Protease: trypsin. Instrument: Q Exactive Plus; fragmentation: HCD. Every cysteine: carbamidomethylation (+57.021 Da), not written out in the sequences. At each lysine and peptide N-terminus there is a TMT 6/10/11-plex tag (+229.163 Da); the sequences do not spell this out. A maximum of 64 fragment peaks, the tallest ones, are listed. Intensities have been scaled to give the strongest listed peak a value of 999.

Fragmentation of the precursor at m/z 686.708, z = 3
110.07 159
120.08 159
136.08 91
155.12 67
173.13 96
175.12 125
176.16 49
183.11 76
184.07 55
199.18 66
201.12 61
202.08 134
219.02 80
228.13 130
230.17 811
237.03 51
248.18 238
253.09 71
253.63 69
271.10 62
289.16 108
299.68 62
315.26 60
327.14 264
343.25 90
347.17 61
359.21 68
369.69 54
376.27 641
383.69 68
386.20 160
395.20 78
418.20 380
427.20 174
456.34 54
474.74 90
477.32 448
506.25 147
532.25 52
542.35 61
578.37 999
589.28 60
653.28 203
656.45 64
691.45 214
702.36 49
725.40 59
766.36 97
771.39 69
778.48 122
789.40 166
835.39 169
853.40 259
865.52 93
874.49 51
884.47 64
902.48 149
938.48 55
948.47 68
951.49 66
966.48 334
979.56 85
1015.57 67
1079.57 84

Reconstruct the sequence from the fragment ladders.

The precursor sits at m/z 686.708 with charge 3+, so the neutral mass is 2057.102 Da.

y series, read from the C-terminus, starting from water plus a proton (19.018):
y1 376.27: +357.25 = K(+229.16)
y2 477.32: +101.05 = T
y3 578.37: +101.05 = T
y4 691.45: +113.08 = L/I
y5 778.48: +87.03 = S
y6 865.52: +87.04 = S
y7 979.56: +114.04 = N
Last y ion to whole peptide (MH+): 1078.55 = a stretch that the mass alone does not identify

Reading from the N-terminal end, the b series starts at a proton (1.007):
b1 359.21: +358.20 = E with the terminal +229.16
b2 506.25: +147.04 = M(+15.99)
b3 653.28: +147.03 = M(+15.99)
b4 766.36: +113.08 = L/I
b5 853.40: +87.04 = S
b6 966.48: +113.08 = L/I
b7 1079.57: +113.09 = L/I

The match is EM(+15.99)M(+15.99)LSIINSSITTK (calculated mass 2057.115 Da). The ladders do not distinguish L from I.

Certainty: firm
Assigned peaks: y1 at 376.27; y2 at 477.32; y3 at 578.37; y4 at 691.45; y5 at 778.48; y6 at 865.52; y7 at 979.56; b1 at 359.21; b2 at 506.25; b3 at 653.28; b4 at 766.36; b5 at 853.40; b6 at 966.48; b7 at 1079.57; b3-CH4SO at 589.28; b4-CH4SO at 702.36; b5-CH4SO at 789.40; b5-H2O at 835.39; b6-CH4SO at 902.48; b6-H2O at 948.47; b7-CH4SO at 1015.57; a6 at 938.48; int. LS-CO at 173.13; int. LS-H2O at 183.11; int. NS-H2O at 184.07; int. LS at 201.12; int. NS at 202.08; int. IN at 228.13; tag ion at 230.17